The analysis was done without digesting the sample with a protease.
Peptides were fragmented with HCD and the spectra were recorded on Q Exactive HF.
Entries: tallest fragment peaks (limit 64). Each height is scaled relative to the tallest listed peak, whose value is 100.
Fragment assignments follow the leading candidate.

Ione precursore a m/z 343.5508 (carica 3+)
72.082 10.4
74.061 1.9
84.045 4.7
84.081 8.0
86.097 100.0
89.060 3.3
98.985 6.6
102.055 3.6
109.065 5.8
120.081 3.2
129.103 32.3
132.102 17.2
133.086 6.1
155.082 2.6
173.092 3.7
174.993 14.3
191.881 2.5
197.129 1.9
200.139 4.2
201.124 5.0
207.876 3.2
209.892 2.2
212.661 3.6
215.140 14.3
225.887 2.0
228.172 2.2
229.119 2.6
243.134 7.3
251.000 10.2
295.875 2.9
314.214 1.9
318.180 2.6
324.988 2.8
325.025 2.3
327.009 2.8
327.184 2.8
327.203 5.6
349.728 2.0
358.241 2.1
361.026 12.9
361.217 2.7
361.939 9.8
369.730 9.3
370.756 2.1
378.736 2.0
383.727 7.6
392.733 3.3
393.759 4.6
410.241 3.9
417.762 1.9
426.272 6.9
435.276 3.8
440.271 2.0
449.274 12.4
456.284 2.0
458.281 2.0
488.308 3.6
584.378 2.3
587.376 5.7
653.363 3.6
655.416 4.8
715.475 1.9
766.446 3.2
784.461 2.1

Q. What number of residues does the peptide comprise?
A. Peptide length = 9 residues.

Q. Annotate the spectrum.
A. 132.10 -> y1 | 488.31 -> y4 | 587.38 -> y5 | 715.48 -> y6 | 358.24 -> y6^2+ | 393.76 -> y7^2+ | 458.28 -> y8^2+ | 243.13 -> b2 | 784.46 -> b7 | 392.73 -> b7^2+ | 449.27 -> b8^2+ | 349.73 -> y6-17^2+ | 766.45 -> b7-18 | 383.73 -> b7-18^2+ | 440.27 -> b8-18^2+ | 215.14 -> a2 | 200.14 -> int. AK | 201.12 -> int. DL-28 | 228.17 -> int. KV | 229.12 -> int. DL | 456.28 -> int. VKDL | 72.08 -> Imm-V | 84.05 -> Imm-E-18 | 84.08 -> Imm-K-17 | 86.10 -> Imm-L/I | 102.06 -> Imm-E

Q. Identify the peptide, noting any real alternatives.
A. {"LEAKVKDLL": 0.99}

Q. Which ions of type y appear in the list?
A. y1, y4, y5, y6, y7 and y8.

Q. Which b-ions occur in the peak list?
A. b2, b7 and b8.

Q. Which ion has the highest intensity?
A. At m/z 86.097 the ion is Imm-L/I, which denotes the immonium ion of leucine or isoleucine.

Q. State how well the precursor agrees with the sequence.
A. The computed m/z is 343.5499; the error is therefore +2.7 ppm.